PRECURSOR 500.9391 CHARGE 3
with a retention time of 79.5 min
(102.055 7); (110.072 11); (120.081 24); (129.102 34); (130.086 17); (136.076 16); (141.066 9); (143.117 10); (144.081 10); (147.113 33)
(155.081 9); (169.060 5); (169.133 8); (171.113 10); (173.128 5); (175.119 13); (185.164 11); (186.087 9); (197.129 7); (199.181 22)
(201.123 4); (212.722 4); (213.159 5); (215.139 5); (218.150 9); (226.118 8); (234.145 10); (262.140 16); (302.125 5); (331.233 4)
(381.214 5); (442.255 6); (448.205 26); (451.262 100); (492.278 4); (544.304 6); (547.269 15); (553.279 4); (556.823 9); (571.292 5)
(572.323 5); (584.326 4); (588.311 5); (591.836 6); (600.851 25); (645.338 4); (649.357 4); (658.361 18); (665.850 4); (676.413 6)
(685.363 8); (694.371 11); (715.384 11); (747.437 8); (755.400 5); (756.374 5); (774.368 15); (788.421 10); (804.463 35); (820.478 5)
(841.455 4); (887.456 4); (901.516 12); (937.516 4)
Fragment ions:
- immonium E, 102.06
- y1-H2O, 129.10
- y1-NH3, 130.09
- y1, 147.11
- b2-NH3, 169.06
- b2, 186.09
- y2, 262.14
- y4, 448.21
- y10^2, 544.30
- y5, 547.27
- b5-NH3, 553.28
- y11-H2O^2, 591.84
- y11^2, 600.85
- y12-H2O^2, 649.36
- y12^2, 658.36
- y13^2, 715.38
- b8, 841.46
- b9-NH3, 937.52
Best match: ANDIRIGTLVGEDK, probability 99%
PTMs: none
Elemental formula: C63H109N19O23
Theoretical neutral mass: 1499.7944 Da
Share of listed intensity explained: 33%
Protein match: NADH dehydrogenase [ubiquinone] 1 alpha subcomplex subunit 12 (Ndufa12, Q7TMF3)
Position in protein: 30-43
Observed mass: 1499.795 Da
Stretches of unproven order: R5-T8, G11-E12
Probably mixed in: VPGATMLLAK/2 at m/z 500.80, with b2 197.13, y2 218.15, y3 331.23, y7 747.44, y8 804.46, y9 901.52

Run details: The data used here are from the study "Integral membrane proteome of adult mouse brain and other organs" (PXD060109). The specimen is from Mus musculus. Experimental condition: genotype: wild type; material: heart; extract: integral membrane fraction (carbonate-extracted); time: adult. The protease used was trypsin.